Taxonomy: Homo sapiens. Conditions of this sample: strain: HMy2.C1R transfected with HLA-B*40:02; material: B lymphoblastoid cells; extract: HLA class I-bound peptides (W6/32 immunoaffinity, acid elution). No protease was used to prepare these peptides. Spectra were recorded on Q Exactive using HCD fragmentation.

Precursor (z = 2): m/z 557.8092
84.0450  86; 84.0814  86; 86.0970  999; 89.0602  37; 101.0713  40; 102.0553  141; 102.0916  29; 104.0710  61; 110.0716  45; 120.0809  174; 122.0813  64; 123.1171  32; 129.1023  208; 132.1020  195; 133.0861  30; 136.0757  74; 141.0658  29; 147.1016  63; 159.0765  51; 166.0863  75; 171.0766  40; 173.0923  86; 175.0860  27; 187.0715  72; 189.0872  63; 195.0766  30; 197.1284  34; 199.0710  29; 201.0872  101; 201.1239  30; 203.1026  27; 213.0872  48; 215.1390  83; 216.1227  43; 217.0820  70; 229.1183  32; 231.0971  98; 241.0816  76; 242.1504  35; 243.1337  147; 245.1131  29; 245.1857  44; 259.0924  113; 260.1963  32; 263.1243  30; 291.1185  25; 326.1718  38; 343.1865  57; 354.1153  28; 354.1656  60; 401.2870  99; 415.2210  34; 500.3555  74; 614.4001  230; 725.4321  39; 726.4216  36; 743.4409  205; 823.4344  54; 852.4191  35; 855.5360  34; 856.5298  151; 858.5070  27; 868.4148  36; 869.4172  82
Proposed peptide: EELENVRIL
How sure: 99%
Modified residues: none
Calculated monoisotopic mass: 1113.6030 Da
Error: +0.8 ppm
Bonds covered: 7 of 8
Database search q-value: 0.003
Neutral mass: 1113.604 Da
Order taken from the database: none
Labelled peaks:
m/z 132.10: y1
m/z 245.19: y2
m/z 401.29: y3
m/z 500.36: y4
m/z 614.40: y5
m/z 743.44: y6
m/z 856.53: y7
m/z 259.09: b2
m/z 725.43: y6-H2O
m/z 726.42: y6-NH3
m/z 241.08: b2-H2O
m/z 354.17: b3-H2O
m/z 852.42: b7-H2O
m/z 102.06: a1
m/z 231.10: a2
m/z 215.14: internal EL-CO
m/z 243.13: internal EL
m/z 84.05: immonium E-H2O
m/z 86.10: immonium L/I